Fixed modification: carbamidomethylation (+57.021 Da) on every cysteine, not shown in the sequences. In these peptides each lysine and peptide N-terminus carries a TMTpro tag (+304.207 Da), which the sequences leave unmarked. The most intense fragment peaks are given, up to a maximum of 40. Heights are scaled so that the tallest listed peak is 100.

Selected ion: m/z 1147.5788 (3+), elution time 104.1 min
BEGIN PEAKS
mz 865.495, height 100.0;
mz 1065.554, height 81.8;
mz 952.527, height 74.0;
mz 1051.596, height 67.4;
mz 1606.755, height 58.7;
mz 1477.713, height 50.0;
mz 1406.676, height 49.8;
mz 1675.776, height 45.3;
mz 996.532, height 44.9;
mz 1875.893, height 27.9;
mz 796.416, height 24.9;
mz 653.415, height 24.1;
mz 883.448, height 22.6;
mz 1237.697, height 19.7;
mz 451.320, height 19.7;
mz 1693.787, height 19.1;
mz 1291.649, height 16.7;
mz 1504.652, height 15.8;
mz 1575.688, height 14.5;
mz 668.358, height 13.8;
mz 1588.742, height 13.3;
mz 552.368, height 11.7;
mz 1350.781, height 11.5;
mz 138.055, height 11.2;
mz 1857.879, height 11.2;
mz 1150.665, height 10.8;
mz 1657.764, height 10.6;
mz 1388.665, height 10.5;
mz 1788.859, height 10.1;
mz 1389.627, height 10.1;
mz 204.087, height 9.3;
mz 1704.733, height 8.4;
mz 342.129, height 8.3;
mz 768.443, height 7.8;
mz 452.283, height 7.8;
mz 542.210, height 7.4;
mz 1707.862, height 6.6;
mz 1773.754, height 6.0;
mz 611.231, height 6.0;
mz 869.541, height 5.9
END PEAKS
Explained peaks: int(PED) (342.129); y1 (451.320); b1 (452.283); int(PEDAE) (542.210); y2 (552.368); y3 (653.415); b3 (668.358); y4 (768.443); b4 (796.416); y5 (865.495); b5 (883.448); y6 (952.527); b6 (996.532); y7 (1051.596); b7-98 (1065.554); y8 (1150.665); y9 (1237.697); b9-98 (1291.649); y10 (1350.781); b9 (1389.627); b10-98 (1406.676); b11-98 (1477.713); b10 (1504.652); b11 (1575.688); b12-98 (1606.755); b13-98 (1693.787); b12 (1704.733); b13-18 (1773.754)
Leading candidate: FTDQSLS(ph)PEDAESLSVLSVVSPDTTK - secure, 98%
Share of listed intensity explained: 83%; Bond coverage: 19 of 25; Observed mass: 3439.715 Da; Residues the ladder does not order: T2-D3, S7-E9, S13-V16

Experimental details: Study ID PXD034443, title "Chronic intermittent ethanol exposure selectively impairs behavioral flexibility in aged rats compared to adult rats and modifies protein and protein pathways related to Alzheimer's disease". The specimen is from Rattus norvegicus. Recorded for this sample: material: hippocampus; time: young adult (8 weeks old at start); tmt mix: ethanol gavage and water gavage rats; fraction: 19. Digestion was done with trypsin. The mass spectrometer was Q Exactive HF.